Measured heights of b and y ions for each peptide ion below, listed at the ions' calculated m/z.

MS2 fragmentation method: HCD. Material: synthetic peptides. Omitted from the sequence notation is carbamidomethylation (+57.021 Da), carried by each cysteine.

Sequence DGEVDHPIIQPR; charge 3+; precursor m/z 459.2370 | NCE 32
<pre>
	173.056 310 "b2"
	175.119 100 "y1"
	272.172 649 "y2"
	302.098 160 "b3"
	362.229 110 "y6++"
	400.230 120 "y3"
	401.167 20 "b4"
	430.759 180 "y7++"
	488.272 100 "y8++"
	513.314 240 "y4"
	537.806 130 "y9++"
	602.328 90 "y10++"
	626.398 110 "y5"
	630.838 180 "y11++"
	653.253 20 "b6"
	723.451 999 "y6"
	860.510 40 "y7"
	863.389 10 "b8"
	975.537 30 "y8"
</pre>

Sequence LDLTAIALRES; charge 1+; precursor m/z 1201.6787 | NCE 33
<pre>
	229.118 20 "b2"
	342.202 30 "b3"
	391.194 50 "y3"
	443.250 40 "b4"
	504.278 50 "y4"
	514.287 220 "b5"
	575.315 60 "y5"
	627.371 70 "b6"
	688.399 30 "y6"
	698.408 70 "b7"
	759.436 30 "y7"
	811.492 20 "b8"
	967.594 120 "b9"
	973.568 999 "y9"
	1088.595 20 "y10"
	1096.636 110 "b10"
</pre>

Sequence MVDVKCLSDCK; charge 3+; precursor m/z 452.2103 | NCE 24
<pre>
	147.113 30 "y1"
	231.116 130 "b2"
	307.143 240 "y2"
	346.143 30 "b3"
	391.662 10 "y6++"
	422.170 30 "y3"
	455.710 140 "y7++"
	505.244 290 "y8++"
	509.202 100 "y4"
	562.757 999 "y9++"
	612.292 679 "y10++"
	622.286 60 "y5"
	782.317 140 "y6"
	910.412 40 "y7"
</pre>

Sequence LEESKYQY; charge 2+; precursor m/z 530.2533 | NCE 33
<pre>
	182.081 999 "y1"
	243.134 769 "b2"
	310.140 100 "y2"
	372.177 100 "b3"
	459.209 60 "b4"
	473.203 110 "y3"
	601.298 150 "y4"
	688.330 300 "y5"
	750.367 60 "b6"
	817.373 729 "y6"
	946.415 320 "y7"
</pre>

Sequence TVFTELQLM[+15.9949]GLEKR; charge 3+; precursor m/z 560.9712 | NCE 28
<pre>
	175.119 30 "y1"
	201.123 310 "b2"
	303.214 40 "y2"
	348.192 20 "b3"
	432.257 20 "y3"
	495.774 20 "y8++"
	552.316 80 "y9++"
	602.362 40 "y5"
	616.837 120 "y10++"
	667.361 220 "y11++"
	740.895 999 "y12++"
	749.397 40 "y6"
	790.429 20 "y13++"
	862.482 30 "y7"
	990.540 30 "y8"
	1103.624 10 "y9"
</pre>

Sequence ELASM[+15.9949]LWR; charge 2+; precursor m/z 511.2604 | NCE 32
<pre>
	175.119 473 "y1"
	243.134 294 "b2"
	311.163 63 "y4++"
	314.171 53 "b3"
	354.679 221 "y5++"
	361.198 599 "y2"
	390.197 74 "y6++"
	446.739 21 "y7++"
	474.282 694 "y3"
	621.318 368 "y4"
	708.350 768 "y5"
	779.387 999 "y6"
	892.471 42 "y7"
</pre>

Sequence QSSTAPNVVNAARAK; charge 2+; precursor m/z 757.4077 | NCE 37
<pre>
	147.113 30 "y1"
	216.098 90 "b2"
	218.150 10 "y2"
	303.130 20 "b3"
	516.325 40 "y5"
	520.304 90 "y10++"
	630.368 160 "y6"
	729.437 190 "y7"
	828.505 100 "y8"
	942.548 60 "y9"
	1039.601 999 "y10"
	1110.638 140 "y11"
	1211.686 80 "y12"
	1298.718 100 "y13"
	1385.750 20 "y14"
</pre>

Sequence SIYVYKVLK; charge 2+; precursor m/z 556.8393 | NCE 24
<pre>
	147.113 90 "y1"
	201.123 390 "b2"
	260.197 40 "y2"
	359.265 30 "y3"
	364.187 200 "b3"
	456.781 999 "y7++"
	463.255 60 "b4"
	487.360 40 "y4"
	513.323 60 "y8++"
	626.318 10 "b5"
	650.424 230 "y5"
	749.492 220 "y6"
	853.482 30 "b7"
	912.555 599 "y7"
	966.566 50 "b8"
</pre>

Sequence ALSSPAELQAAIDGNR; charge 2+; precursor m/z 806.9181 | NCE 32
<pre>
	175.119 100 "y1"
	185.128 509 "b2"
	272.160 120 "b3"
	346.183 709 "y3"
	456.245 40 "b5"
	461.210 350 "y4"
	574.294 260 "y5"
	627.826 569 "y12++"
	645.331 470 "y6"
	656.325 40 "b7"
	671.341 50 "y13++"
	716.369 709 "y7"
	769.409 40 "b8"
	844.427 699 "y8"
	957.511 659 "y9"
	1086.554 360 "y10"
	1157.591 260 "y11"
	1254.644 999 "y12"
	1341.676 160 "y13"
	1428.708 250 "y14"
</pre>

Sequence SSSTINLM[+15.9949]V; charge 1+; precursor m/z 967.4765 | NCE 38
<pre>
	175.071 807 "b2"
	262.103 51 "b3"
	265.122 999 "y2"
	363.151 218 "b4"
	378.206 154 "y3"
	476.235 77 "b5"
	590.278 51 "b6"
	703.362 115 "b7"
</pre>

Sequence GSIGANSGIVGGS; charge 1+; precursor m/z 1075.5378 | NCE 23
<pre>
	258.145 20 "b3"
	315.166 10 "b4"
	319.161 60 "y4"
	386.203 30 "b5"
	432.245 30 "y5"
	489.267 70 "y6"
	500.246 190 "b6"
	576.299 260 "y7"
	587.278 180 "b7"
	644.300 140 "b8"
	690.342 270 "y8"
	757.384 709 "b9"
	761.379 80 "y9"
	818.400 240 "y10"
	856.452 999 "b10"
	913.474 280 "b11"
	931.484 130 "y11"
	970.495 240 "b12"
</pre>

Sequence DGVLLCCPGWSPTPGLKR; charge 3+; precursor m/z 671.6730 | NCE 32
<pre>
	173.056 160 "b2"
	175.119 180 "y1"
	272.124 999 "b3"
	285.690 100 "y5++"
	303.214 70 "y2"
	336.214 20 "y6++"
	384.740 60 "y7++"
	385.208 220 "b4"
	428.256 70 "y8++"
	473.319 40 "y4"
	498.292 60 "b5"
	521.296 40 "y9++"
	549.806 60 "y10++"
	570.372 440 "y5"
	598.333 549 "y11++"
	658.323 30 "b6"
	678.348 320 "y12++"
	758.363 450 "y13++"
	768.473 849 "y7"
	814.905 410 "y14++"
	855.505 689 "y8"
	871.447 440 "y15++"
	1041.584 120 "y9"
	1098.605 140 "y10"
	1195.658 819 "y11"
	1355.689 110 "y12"
	1515.719 40 "y13"
</pre>

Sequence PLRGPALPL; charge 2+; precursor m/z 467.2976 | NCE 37
<pre>
	132.102 50 "y1"
	211.144 20 "b2"
	229.155 999 "y2"
	296.682 50 "b6++"
	367.245 80 "b3"
	424.267 20 "b4"
	592.357 440 "b6"
	705.441 370 "b7"
	723.451 20 "y7"
</pre>